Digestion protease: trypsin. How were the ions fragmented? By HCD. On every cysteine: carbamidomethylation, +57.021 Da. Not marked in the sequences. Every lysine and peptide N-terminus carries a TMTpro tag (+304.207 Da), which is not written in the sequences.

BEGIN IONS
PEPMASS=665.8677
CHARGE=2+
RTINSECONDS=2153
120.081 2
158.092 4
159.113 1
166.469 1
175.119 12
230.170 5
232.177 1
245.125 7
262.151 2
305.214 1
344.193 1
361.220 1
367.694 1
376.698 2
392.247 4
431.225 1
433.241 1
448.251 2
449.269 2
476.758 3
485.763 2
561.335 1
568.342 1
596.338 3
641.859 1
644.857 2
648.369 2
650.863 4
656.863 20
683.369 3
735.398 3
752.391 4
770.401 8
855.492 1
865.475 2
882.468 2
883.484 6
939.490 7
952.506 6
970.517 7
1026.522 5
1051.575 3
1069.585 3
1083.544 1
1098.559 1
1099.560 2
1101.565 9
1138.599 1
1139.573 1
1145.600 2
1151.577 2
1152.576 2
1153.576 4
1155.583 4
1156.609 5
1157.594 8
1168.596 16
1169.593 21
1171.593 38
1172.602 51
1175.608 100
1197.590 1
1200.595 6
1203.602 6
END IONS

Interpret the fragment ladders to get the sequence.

The precursor m/z of 665.8677 at charge 2+ translates to a neutral mass of 1329.721 Da.

We read the y series from the C-terminus, starting from water plus a proton (19.018):
y1 175.119: +156.101 = R
y2 262.151: +87.032 = S
y3 361.220: +99.069 = V
y4 448.251: +87.031 = S
y5 561.335: +113.084 = L/I
y6 648.369: +87.034 = S
y7 735.398: +87.029 = S
y8 882.468: +147.070 = F
y9 939.490: +57.022 = G
Whole peptide (MH+) minus the last y ion: 391.24 = S with the terminal +304.21

Starting from a proton (1.007), the b series reads from the N-terminus:
b1 392.247: +391.240 = S with the terminal +304.21
b2 449.269: +57.022 = G
b3 596.338: +147.069 = F
b4 683.369: +87.031 = S
b5 770.401: +87.032 = S
b6 883.484: +113.083 = L/I
b7 970.517: +87.033 = S
b8 1069.585: +99.068 = V
b9 1156.609: +87.024 = S
Gap between the last b ion and the whole peptide (MH+, less water): 156.11 = R

For the matched peptide, SGFSSISVSR, the calculated mass is 1329.721 Da. Note that the steps do not separate L from I.

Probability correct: 99%
What each peak is:
  175.119 y(1)
  262.151 y(2)
  361.220 y(3)
  448.251 y(4)
  561.335 y(5)
  648.369 y(6)
  735.398 y(7)
  882.468 y(8)
  939.490 y(9)
  392.247 b(1)
  449.269 b(2)
  596.338 b(3)
  683.369 b(4)
  770.401 b(5)
  883.484 b(6)
  970.517 b(7)
  1069.585 b(8)
  1156.609 b(9)
  158.092 y(1)-NH3
  245.125 y(2)-NH3
  344.193 y(3)-NH3
  431.225 y(4)-NH3
  752.391 b(5)-H2O
  865.475 b(6)-H2O
  952.506 b(7)-H2O
  1051.575 b(8)-H2O
  1138.599 b(9)-H2O
  568.342 a(3)
  855.492 a(6)
  656.863 prec-H2O²⁺
  120.081 immonium F
  305.214 intact tag